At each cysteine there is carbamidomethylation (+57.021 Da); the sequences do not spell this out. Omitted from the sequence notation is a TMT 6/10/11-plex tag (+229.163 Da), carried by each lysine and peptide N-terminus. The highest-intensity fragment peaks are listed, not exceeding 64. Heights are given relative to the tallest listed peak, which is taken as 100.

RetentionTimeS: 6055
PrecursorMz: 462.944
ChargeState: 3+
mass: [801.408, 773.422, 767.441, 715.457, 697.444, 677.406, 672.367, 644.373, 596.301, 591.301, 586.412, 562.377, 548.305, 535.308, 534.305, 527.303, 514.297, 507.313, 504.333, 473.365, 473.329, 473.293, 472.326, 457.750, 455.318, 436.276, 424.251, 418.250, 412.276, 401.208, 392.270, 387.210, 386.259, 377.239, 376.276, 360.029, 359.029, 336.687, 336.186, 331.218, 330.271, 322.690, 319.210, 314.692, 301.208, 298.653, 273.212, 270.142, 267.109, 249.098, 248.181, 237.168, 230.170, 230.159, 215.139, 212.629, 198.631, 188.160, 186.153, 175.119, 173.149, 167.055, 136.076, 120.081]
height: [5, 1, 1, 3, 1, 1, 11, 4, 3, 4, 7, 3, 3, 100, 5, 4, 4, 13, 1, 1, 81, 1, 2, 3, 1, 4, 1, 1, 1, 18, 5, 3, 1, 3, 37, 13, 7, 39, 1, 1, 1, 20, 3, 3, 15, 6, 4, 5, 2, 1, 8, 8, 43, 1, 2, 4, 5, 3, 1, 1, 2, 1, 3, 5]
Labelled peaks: Imm-Y at 136.076 | tag ion at 230.170 | y2++ at 237.168 | internal-HE-H2O at 249.098 | internal-HE at 267.109 | a1 at 273.212 | b1 at 301.208 | b4++ at 336.687 | y1 at 376.276 | b5++ at 401.208 | y5-NH3++ at 418.250 | a2 at 436.276 | y2-H2O at 455.318 | b6++ at 457.750 | y2 at 473.329 | a3 at 507.313 | b3 at 535.308 | y3 at 586.412 | a4 at 644.373 | b4 at 672.367 | y4-H2O at 697.444 | y4 at 715.457 | b5 at 801.408
Hits: {"AYAHELPK": 0.99}
Modifications: only the fixed ones | Intensity explained: 74% | Bond coverage: 6 of 7 | Neutral mass: 1385.810 Da | Residues whose order the peaks leave open: Y2-A3

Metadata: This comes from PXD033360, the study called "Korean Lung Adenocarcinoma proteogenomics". The specimen is from Homo sapiens. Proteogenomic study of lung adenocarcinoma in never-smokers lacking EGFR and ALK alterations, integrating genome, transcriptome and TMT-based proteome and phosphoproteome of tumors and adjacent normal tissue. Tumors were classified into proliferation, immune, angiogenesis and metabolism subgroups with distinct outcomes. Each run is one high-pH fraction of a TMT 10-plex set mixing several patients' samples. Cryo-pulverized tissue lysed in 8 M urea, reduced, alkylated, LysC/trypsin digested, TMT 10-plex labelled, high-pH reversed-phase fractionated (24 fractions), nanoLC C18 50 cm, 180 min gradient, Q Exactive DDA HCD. Recorded for this sample: material: lung tissue; clinical group: never-smoker lung adenocarcinoma without EGFR or ALK alteration; extract: tryptic peptides, high-pH reversed-phase fraction, global proteome; fraction: 20. Digestion of the proteins employed trypsin. Precursors were fragmented using HCD; instrument: Q Exactive.